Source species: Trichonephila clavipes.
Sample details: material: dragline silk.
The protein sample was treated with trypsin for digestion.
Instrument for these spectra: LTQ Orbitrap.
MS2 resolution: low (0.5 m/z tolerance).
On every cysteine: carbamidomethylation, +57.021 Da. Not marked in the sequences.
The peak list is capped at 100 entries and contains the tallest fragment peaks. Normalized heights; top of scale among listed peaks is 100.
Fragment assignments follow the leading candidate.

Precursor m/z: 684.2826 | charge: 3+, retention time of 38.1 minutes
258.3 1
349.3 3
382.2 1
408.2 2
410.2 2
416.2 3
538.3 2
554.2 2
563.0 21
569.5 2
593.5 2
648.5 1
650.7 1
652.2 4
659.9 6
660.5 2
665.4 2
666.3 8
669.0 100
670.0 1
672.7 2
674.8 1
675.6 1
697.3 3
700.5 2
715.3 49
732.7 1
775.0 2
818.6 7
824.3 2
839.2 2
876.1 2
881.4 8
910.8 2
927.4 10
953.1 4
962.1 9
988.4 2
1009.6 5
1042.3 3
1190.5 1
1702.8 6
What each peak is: 349.3 y3, 416.2 b4, 563.0 y11++, 652.2 y6, 659.9 y13-H2O++, 669.0 y13++, 697.3 b7-H2O, 700.5 b14++, 715.3 b7, 818.6 y16++, 881.4 y9, 927.4 b9, 962.1 y19++, 1009.6 y10, 1042.3 b10, 1702.8 b17
Match: KGDDSPDPDDKGGDSTDSDK - very high
Formula: C79H123N23O41; Precursor error: +0.6 ppm; Share of listed intensity explained: 82%; Bonds covered: 8 of 19; From protein: Uncharacterized protein (TNCV_844411, A0A8X7BLG6); Measured neutral mass: 2049.826 Da